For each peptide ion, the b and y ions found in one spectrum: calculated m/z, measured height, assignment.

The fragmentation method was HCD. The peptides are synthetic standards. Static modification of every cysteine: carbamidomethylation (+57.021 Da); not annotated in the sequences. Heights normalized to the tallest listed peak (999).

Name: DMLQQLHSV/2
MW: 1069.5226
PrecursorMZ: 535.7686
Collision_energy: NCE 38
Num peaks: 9
118.086 100 y1
205.118 205 y2
247.075 872 b2
342.177 999 y3
360.159 94 b3
455.261 189 y4
583.320 136 y5
711.378 153 y6
824.462 182 y7

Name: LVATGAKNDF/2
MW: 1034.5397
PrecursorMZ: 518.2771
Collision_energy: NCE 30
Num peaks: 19
166.086 100 y1
213.160 900 b2
281.113 28 y2
284.197 155 b3
376.682 39 y7 2+
385.245 35 b4
395.156 15 y3
412.201 11 y8 2+
435.738 7 b9 2+
442.266 6 b5
513.303 5 b6
523.251 145 y4
594.288 70 y5
651.310 302 y6
752.357 308 y7
755.441 11 b8
823.394 999 y8
870.468 44 b9
922.463 80 y9

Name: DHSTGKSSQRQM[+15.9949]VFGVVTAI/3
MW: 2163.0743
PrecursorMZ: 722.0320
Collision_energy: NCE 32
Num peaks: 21
132.102 469 y1
203.139 565 y2
253.093 741 b2
304.187 127 y3
340.125 194 b3
403.255 16 y4
441.173 53 b4
498.194 42 b5
542.760 12 b10 2+
606.789 22 b11 2+
626.289 61 b6
680.307 143 b12 2+
682.871 11 y12 2+
713.321 24 b7
729.841 168 b13 2+
803.376 178 b14 2+
831.886 819 b15 2+
881.420 999 b16 2+
930.955 286 b17 2+
981.479 81 b18 2+
1016.997 49 b19 2+

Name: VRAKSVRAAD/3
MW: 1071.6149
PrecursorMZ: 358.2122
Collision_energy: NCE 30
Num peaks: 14
134.045 999 y1
205.082 103 y2
228.158 490 b4 2+
256.177 269 b2
271.674 251 b5 2+
327.214 125 b3
399.259 298 b7 2+
432.220 437 y4
434.777 267 b8 2+
455.309 828 b4
470.296 249 b9 2+
487.281 178 y9 2+
531.289 526 y5
618.321 717 y6

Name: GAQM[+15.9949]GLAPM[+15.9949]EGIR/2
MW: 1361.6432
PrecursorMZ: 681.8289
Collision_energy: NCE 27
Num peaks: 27
129.066 49 b2
175.119 65 y1
257.124 190 b3
288.203 9 y2
345.224 55 y3
359.681 21 y6 2+
395.200 8 y7 2+
404.160 171 b4
461.181 57 b5
474.267 32 y4
480.253 5 y9 2+
553.770 72 y10 2+
574.265 158 b6
617.800 149 y11 2+
621.302 21 y5
645.302 212 b7
653.318 15 y12 2+
718.355 999 y6
742.355 4 b8
789.392 644 y7
889.391 7 b9
902.476 100 y8
959.498 358 y9
1018.433 6 b10
1106.533 156 y10
1188.539 19 b12
1234.592 3 y11

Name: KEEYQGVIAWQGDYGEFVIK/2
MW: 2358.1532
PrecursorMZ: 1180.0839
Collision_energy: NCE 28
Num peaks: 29
147.113 136 y1
258.145 30 b2
260.197 367 y2
359.265 165 y3
387.187 120 b3
506.334 304 y4
550.251 186 b4
635.376 23 y5
678.309 326 b5
692.398 188 y6
735.331 121 b6
834.389 898 b14 2+
834.399 898 b7
855.461 553 y7
927.421 110 b16 2+
947.483 999 b8
970.488 97 y8
1000.955 88 b17 2+
1018.520 655 b9
1027.510 619 y9
1050.489 114 b18 2+
1155.568 475 y10
1204.600 283 b10
1332.658 255 b11
1341.647 526 y11
1412.684 645 y12
1504.707 158 b13
1525.769 406 y13
1681.858 101 y15

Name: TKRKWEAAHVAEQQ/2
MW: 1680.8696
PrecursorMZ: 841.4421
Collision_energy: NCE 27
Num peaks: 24
147.076 50 y1
275.135 177 y2
386.251 57 b3
404.178 58 y3
475.215 157 y4
514.346 47 b4
554.804 96 b9 2+
574.283 102 y5
604.338 314 b10 2+
639.857 385 b11 2+
700.425 50 b5
704.378 479 b12 2+
711.342 151 y6
726.871 40 y12 2+
768.408 999 b13 2+
782.379 57 y7
829.468 139 b6
853.416 126 y8
900.505 106 b7
971.542 149 b8
1108.601 204 b9
1207.669 283 b10
1278.707 83 b11
1407.749 133 b12

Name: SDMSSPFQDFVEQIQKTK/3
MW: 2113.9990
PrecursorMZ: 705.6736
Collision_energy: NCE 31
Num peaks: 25
147.113 73 y1
203.066 253 b2
248.160 85 y2
334.107 103 b3
376.255 72 y3
421.139 51 b4
487.287 32 y8 2+
504.314 87 y4
617.398 50 y5
618.335 16 y10 2+
682.364 94 y11 2+
745.457 60 y6
755.899 116 y12 2+
804.425 999 y13 2+
847.941 472 y14 2+
874.499 147 y7
891.457 486 y15 2+
956.977 201 y16 2+
973.568 82 y8
1014.491 24 y17 2+
1120.636 128 y9
1235.663 124 y10
1363.722 60 y11
1510.790 13 y12
1607.843 19 y13